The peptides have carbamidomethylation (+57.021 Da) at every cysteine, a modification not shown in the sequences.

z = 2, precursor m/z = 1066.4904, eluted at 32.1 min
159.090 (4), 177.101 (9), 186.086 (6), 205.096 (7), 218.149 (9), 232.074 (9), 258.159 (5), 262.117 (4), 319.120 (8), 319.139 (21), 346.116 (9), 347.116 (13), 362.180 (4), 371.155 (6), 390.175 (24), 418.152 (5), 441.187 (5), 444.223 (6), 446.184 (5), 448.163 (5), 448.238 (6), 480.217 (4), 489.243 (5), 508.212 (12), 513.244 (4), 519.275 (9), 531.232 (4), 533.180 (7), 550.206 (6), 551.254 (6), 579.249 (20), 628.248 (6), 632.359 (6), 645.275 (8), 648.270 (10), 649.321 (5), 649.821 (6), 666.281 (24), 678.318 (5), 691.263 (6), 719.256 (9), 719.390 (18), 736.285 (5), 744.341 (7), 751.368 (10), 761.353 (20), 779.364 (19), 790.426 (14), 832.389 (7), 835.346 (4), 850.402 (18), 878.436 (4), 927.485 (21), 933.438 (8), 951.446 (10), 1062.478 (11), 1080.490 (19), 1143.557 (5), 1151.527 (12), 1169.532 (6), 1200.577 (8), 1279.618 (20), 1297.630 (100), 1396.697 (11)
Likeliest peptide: GFNACWVPGTDHASIATEAK
P(correct): 0.99
Mods: only the fixed ones | Chemical formula: C93H138N26O30S | Calculated mass: 2130.9793 Da | Precursor error: -6.1 ppm | Matched intensity: 64% | Bonds covered: 15 of 19 | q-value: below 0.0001 | From protein: Valine--tRNA ligase (valS, A5FHM0) | Observed mass: 2130.966 Da | Stretches of unproven order: G1-F2, T10-D11, T17-E18, A19-K20
Fragment matches: y2 at 218.15, y4 at 448.24, y5 at 519.28, y6 at 632.36, y7 at 719.39, y8 at 790.43, y9 at 927.49, y11 at 1143.56, y12 at 1200.58, y13 at 1297.63, y13(2+) at 649.32, y14 at 1396.70, b2 at 205.10, b3 at 319.14, b4 at 390.18, b5 at 550.21, b6 at 736.29, b7 at 835.35, y10-NH3(2+) at 513.24, y13-H2O at 1279.62, b5-NH3 at 533.18, b6-NH3 at 719.26, a2 at 177.10, a4 at 362.18, internal NA at 186.09, internal AC at 232.07, internal FN at 262.12, internal CW-CO at 319.12, internal NAC at 346.12, internal CW at 347.12, internal PGTD at 371.16, internal ACW at 418.15, internal CWV at 446.18, internal PGTDH at 508.21, internal PGTDHA at 579.25, imm(W) at 159.09, y13(2+) iso1 at 649.82

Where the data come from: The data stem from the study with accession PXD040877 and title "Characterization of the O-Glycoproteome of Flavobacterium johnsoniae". Sampled organism(s): Flavobacterium johnsoniae UW101. Conditions of this sample: strain: UW101; material: soluble fraction; extract: SDS-PAGE gel bands, trypsin digest. Proteolytic enzyme: trypsin. Measured on Orbitrap Fusion Lumos.